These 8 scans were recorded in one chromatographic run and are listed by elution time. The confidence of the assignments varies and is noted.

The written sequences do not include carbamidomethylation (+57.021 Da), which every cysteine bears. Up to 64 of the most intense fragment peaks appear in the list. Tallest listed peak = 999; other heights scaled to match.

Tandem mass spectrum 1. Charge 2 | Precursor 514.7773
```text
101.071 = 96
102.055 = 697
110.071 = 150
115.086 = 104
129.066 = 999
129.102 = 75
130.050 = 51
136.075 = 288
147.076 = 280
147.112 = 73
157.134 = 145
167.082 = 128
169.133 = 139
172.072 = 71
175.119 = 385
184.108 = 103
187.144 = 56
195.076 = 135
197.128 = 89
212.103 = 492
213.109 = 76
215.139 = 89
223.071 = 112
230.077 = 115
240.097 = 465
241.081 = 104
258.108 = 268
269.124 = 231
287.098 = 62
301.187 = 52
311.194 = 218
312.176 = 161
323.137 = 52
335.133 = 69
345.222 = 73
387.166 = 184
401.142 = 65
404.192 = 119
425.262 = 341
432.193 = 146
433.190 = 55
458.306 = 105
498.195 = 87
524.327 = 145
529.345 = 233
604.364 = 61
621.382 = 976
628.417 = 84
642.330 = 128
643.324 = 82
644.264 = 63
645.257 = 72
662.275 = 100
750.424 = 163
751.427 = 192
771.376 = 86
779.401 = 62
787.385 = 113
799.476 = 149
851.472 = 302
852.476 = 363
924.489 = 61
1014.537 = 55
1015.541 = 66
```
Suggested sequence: NDGNVAIAVR [90%]
Elemental formula: C42H73N15O15 | Monoisotopic mass: 1027.5411 Da | Error: -1.0 ppm | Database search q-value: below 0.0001 | Order not shown by the fragments: N1-D2, A8-V9
Fragment assignments: 175.12 (y1); 529.35 (y5); 799.48 (y8); 230.08 (b2); 458.31 (y4); 628.42 (y6); 345.22 (y3); 401.14 (b4); 287.10 (b3)
Another precursor seems to contribute: EQPNGYTEPVLHR (3+), giving 258.11 (b2); 312.18 (y2); 425.26 (y3); 524.33 (y4); 621.38 (y5); 750.42 (y6); 851.47 (y7); 1014.54 (y8)

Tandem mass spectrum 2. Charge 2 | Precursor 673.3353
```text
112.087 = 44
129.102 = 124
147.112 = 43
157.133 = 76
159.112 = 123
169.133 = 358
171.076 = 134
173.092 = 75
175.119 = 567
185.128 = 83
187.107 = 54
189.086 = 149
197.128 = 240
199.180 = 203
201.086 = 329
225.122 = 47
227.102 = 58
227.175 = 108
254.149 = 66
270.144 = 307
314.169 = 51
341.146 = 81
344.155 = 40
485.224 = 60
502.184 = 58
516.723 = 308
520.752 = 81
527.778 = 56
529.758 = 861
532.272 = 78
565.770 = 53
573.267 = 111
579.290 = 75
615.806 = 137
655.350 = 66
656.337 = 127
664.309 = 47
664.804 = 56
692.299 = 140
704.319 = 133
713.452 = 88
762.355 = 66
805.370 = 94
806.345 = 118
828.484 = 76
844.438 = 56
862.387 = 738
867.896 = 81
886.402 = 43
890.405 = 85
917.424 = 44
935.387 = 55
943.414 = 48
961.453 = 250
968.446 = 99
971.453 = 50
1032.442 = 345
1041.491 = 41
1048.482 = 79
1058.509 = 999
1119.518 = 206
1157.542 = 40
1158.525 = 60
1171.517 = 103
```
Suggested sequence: STVPVGTGDEVER [99%]
Elemental formula: C55H92N16O23 | Monoisotopic mass: 1344.6521 Da | Error: +2.9 ppm | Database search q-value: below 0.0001 | Order not shown by the fragments: S1-T2, G8-D9, E10-E12
Fragment assignments: 1058.51 (y10); 529.76 (y10^2); 862.39 (y8); 175.12 (y1); 169.13 (VP-CO internal); 270.14 (b3-H2O); 961.45 (y9); 197.13 (VP internal); 189.09 (b2); 171.08 (b2-H2O); 704.32 (y6); 805.37 (y7); 520.75 (y10-H2O^2); 532.27 (y4); 579.29 (y11^2); 254.15 (PVG internal); 112.09 (R-NH3 immonium); 1041.49 (y10-NH3)

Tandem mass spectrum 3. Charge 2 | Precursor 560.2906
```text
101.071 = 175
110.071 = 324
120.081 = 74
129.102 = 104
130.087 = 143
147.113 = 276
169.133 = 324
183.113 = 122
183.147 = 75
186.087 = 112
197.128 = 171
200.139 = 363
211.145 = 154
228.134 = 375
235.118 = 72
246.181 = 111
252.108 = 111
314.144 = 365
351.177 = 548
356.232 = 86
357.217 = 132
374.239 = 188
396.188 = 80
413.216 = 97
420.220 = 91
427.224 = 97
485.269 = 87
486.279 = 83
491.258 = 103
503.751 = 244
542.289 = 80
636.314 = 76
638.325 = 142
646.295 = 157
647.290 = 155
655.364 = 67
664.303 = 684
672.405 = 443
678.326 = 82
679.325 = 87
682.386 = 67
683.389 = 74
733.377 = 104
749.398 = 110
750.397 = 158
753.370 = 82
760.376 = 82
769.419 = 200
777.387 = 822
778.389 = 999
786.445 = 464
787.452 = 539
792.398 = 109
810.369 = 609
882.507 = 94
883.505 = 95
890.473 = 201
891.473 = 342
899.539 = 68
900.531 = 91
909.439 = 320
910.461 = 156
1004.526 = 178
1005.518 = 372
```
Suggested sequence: IPVGDFASASR [90%]
Elemental formula: C49H78N14O16 | Monoisotopic mass: 1118.5720 Da | Error: -4.8 ppm | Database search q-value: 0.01 | Order not shown by the fragments: G4-D5, S8-R11
Fragment assignments: 810.37 (y8); 909.44 (y9); 503.75 (y10^2); 211.15 (b2); 638.33 (y6); 491.26 (y5); 420.22 (y4); 183.15 (a2); 120.08 (F immonium)
Another precursor seems to contribute: VNHPSEILNIGQQVK (3+), giving 147.11 (y1); 246.18 (y2); 351.18 (b3); 374.24 (y3); 664.30 (b6); 672.41 (y6); 777.39 (b7); 786.45 (y7); 890.47 (b8)

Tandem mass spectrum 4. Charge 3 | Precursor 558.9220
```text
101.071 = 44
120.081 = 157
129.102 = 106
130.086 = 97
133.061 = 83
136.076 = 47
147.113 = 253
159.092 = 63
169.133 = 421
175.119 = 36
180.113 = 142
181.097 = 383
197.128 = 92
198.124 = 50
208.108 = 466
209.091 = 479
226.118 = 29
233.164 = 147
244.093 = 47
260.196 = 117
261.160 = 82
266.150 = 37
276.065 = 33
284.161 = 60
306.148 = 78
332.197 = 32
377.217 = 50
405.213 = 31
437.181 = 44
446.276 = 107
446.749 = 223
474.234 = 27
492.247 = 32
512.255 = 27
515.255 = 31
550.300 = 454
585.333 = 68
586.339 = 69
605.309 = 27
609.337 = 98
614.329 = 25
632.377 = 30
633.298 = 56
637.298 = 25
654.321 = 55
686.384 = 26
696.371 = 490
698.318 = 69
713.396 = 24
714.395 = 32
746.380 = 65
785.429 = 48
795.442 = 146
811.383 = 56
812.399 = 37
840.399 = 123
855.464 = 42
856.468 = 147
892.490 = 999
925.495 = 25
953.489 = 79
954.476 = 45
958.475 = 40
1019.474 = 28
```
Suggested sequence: DCDQVVFLDAAEHR [60%]
Fragment assignments: 120.08 (F immonium); 698.32 (y6); 101.07 (Q immonium); 958.48 (y8); 175.12 (y1); 276.07 (b2); 512.26 (y4)
Another precursor seems to contribute: QPPVSYWLK (2+), giving 147.11 (y1); 226.12 (b2); 260.20 (y2); 446.28 (y3); 609.34 (y4); 696.37 (y5); 795.44 (y6); 892.49 (y7)

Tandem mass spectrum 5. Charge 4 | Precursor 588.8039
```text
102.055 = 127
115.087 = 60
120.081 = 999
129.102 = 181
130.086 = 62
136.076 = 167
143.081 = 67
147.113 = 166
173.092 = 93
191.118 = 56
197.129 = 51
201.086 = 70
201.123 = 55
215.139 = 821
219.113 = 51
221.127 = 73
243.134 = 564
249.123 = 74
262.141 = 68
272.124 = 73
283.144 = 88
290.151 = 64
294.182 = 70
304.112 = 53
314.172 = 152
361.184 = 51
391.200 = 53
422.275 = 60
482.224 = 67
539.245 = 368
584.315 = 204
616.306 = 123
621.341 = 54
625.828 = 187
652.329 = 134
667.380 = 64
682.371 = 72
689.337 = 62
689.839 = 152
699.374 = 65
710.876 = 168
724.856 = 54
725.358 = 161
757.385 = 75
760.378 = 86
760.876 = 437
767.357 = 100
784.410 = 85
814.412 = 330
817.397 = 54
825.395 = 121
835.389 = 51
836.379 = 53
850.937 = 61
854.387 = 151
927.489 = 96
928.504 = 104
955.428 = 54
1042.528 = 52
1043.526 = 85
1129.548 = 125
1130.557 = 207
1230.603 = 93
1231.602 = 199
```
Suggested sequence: GGGGNKLPGKLEAAFTSDLGGYDK [90%]
Elemental formula: C103H162N28O35 | Monoisotopic mass: 2351.1757 Da | Error: +4.6 ppm | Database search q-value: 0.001 | Order not shown by the fragments: G1-L7, P8-F15, G21-Y22
Fragment assignments: 120.08 (F immonium); 539.25 (y5); 584.32 (b7); 129.10 (y1-H2O); 136.08 (Y immonium); 147.11 (y1); 314.17 (LEA internal); 854.39 (y8); 652.33 (y6); 102.06 (E immonium); 767.36 (y7); 784.41 (b17-H2O^2); 272.12 (EAA internal); 262.14 (y2); 482.22 (y4); 699.37 (b15^2); 290.15 (AAF internal); 130.09 (y1-NH3); 850.94 (b18^2); 955.43 (y9); 391.20 (AAFT internal); 836.38 (y8-H2O); 304.11 (TSD internal); 361.18 (b9-NH3^2)

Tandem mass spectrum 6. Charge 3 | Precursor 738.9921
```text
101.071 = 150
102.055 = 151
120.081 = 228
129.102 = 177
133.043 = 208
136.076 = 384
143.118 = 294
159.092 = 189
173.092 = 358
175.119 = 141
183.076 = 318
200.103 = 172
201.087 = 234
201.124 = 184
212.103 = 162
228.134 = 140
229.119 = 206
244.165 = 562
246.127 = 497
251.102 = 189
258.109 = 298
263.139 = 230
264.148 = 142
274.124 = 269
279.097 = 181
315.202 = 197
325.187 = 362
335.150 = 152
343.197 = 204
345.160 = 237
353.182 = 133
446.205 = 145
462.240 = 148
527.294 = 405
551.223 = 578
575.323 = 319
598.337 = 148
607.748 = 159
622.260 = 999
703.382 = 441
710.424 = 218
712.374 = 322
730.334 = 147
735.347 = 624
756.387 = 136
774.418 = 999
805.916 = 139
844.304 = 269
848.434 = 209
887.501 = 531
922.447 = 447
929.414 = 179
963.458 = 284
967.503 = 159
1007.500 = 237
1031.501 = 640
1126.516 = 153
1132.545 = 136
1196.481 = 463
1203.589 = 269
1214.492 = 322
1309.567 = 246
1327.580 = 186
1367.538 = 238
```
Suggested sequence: VESGELDQACYDLLASECR [99%]
Elemental formula: C90H143N25O36S2 | Monoisotopic mass: 2213.9569 Da | Error: -1.1 ppm | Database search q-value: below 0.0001 | Order not shown by the fragments: V1-E2, S3-D7, Q8-A9, S16-E17
Fragment assignments: 622.26 (y5); 735.35 (y6); 551.22 (y4); 136.08 (Y immonium); 963.46 (y8); 1367.54 (b12); 848.43 (y7); 133.04 (C(cam) immonium); 229.12 (b2); 201.12 (a2); 929.41 (b9); 1126.52 (y9); 335.15 (y2); 102.06 (E immonium); 101.07 (Q immonium); 730.33 (b7); 175.12 (y1)

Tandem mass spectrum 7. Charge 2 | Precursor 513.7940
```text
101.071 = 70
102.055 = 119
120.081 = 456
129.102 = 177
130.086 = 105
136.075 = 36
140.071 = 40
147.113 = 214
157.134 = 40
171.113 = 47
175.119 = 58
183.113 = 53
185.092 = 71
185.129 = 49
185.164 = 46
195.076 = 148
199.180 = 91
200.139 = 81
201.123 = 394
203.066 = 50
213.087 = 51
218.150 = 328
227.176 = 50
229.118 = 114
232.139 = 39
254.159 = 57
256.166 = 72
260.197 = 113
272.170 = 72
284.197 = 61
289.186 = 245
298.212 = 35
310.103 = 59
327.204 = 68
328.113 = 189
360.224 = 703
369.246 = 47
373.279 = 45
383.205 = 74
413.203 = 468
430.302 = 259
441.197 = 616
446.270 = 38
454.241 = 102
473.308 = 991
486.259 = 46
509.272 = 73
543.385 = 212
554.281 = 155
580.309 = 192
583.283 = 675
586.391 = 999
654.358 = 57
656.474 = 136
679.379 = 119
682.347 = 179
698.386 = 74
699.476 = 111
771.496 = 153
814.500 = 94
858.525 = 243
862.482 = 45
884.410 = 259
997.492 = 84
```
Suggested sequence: [Gln->pyro-Glu]-QTDLLIAAAK [99%]
Elemental formula: C46H79N11O15 | Monoisotopic mass: 1025.5757 Da | Error: -2.2 ppm | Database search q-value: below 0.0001 | Order not shown by the fragments: Q1-T2
Fragment assignments: 586.39 (y6); 473.31 (y5); 360.22 (y4); 441.20 (b4); 413.20 (a4); 201.12 (y2-NH3); 218.15 (y2); 289.19 (y3); 147.11 (y1); 328.11 (b3); 129.10 (y1-H2O); 554.28 (b5); 195.08 (b2-H2O); 229.12 (DL internal); 699.48 (y7); 130.09 (y1-NH3); 814.50 (y8); 199.18 (LL-CO internal); 200.14 (y2-H2O); 256.17 (IAA internal); 185.09 (a2); 101.07 (Q immonium); 327.20 (IAAA internal); 310.10 (b3-H2O); 213.09 (b2); 227.18 (LL internal); 185.13 (IA internal); 369.25 (LIAA internal); 157.13 (IA-CO internal); 298.21 (LIA internal)
Another precursor seems to contribute: RPEAEVSDLLGLLK (3+), giving 254.16 (b2); 260.20 (y2); 373.28 (y3); 383.21 (b3); 430.30 (y4); 454.24 (b4); 543.39 (y5); 583.28 (b5); 656.47 (y6); 682.35 (b6); 771.50 (y7); 858.53 (y8); 884.41 (b8); 997.49 (b9)

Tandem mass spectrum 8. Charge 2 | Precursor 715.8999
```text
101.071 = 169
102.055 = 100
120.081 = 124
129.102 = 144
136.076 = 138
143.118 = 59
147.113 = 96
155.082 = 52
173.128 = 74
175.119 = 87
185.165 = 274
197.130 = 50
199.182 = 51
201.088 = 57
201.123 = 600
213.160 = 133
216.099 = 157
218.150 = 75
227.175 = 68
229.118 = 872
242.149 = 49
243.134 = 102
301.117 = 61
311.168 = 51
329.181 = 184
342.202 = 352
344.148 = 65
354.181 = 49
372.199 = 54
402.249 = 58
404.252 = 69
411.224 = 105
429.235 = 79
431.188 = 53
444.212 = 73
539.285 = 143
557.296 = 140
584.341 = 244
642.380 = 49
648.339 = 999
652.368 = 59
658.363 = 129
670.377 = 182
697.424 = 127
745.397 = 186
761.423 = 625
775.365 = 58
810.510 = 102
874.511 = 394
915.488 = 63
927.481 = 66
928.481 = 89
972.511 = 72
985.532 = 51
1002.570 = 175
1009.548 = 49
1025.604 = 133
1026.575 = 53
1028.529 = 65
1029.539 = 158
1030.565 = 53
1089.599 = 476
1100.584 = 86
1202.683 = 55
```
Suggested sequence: DLLSQILPM[Oxidation]SVAK [99%]
Elemental formula: C63H111N15O20S | Monoisotopic mass: 1429.7851 Da | Error: +0.1 ppm | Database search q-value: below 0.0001 | Order not shown by the fragments: D1-L2, P8-M9, S10-V11
Fragment assignments: 648.34 (y6); 229.12 (b2); 761.42 (y7); 201.12 (a2); 1089.60 (y10); 874.51 (y8); 342.20 (b3); 584.34 (y6-CH4SO); 329.18 (LSQ internal); 670.38 (b6); 1002.57 (y9); 101.07 (Q immonium); 216.10 (SQ internal); 129.10 (y1-H2O); 539.29 (b5-H2O); 557.30 (b5); 1025.60 (y10-CH4SO); 697.42 (y7-CH4SO); 411.22 (b4-H2O); 810.51 (y8-CH4SO); 147.11 (y1); 429.24 (b4); 218.15 (y2); 404.25 (y4); 227.18 (LL internal); 652.37 (b6-H2O); 1202.68 (y11); 199.18 (LL-CO internal); 985.53 (y9-NH3); 242.15 (QI internal); 642.38 (a6); 1009.55 (b9-H2O)

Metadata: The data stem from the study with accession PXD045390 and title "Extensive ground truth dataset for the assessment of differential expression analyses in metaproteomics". FASP (pure cultures, matrix 1) or S-Trap (matrices 2, 3) lysis and tryptic digestion, C18 desalting; peptides mixed at defined ratios; 1 µg on 75 cm C18 nanoLC, 140 min gradient, Orbitrap Exploris 480 DDA top15. For digestion, trypsin was used. Mass spectrometer Orbitrap Exploris 480, fragmentation HCD.